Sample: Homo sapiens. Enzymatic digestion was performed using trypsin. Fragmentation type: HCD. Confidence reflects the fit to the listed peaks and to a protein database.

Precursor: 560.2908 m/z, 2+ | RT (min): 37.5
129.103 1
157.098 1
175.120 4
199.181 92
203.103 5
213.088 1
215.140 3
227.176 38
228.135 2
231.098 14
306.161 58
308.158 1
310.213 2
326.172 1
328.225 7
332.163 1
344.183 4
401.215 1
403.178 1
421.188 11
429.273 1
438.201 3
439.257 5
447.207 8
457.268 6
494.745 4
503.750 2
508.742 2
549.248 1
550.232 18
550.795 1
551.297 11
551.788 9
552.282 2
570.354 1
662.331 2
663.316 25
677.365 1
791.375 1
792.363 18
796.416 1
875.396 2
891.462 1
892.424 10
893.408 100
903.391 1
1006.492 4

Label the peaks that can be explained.
175.120 y1; 306.161 y2; 421.188 y3; 550.232 y4; 663.316 y5; 332.163 y5^2+; 792.363 y6; 893.408 y7; 447.207 y7^2+; 1006.492 y8; 503.750 y8^2+; 227.176 b2; 328.225 b3; 457.268 b4; 570.354 b5; 403.178 y3-H2O; 875.396 y7-H2O; 438.201 y7-H2O^2+; 494.745 y8-H2O^2+; 310.213 b3-H2O; 439.257 b4-H2O; 796.416 b7-H2O; 199.181 a2; 429.273 a4; 203.103 int TE-CO; 213.088 int TE-H2O; 215.140 int IT; 231.098 int TE; 326.172 int ITE-H2O; 344.183 int ITE

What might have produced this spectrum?
LITEIEN(+0.98)MR
Match confidence: 0.99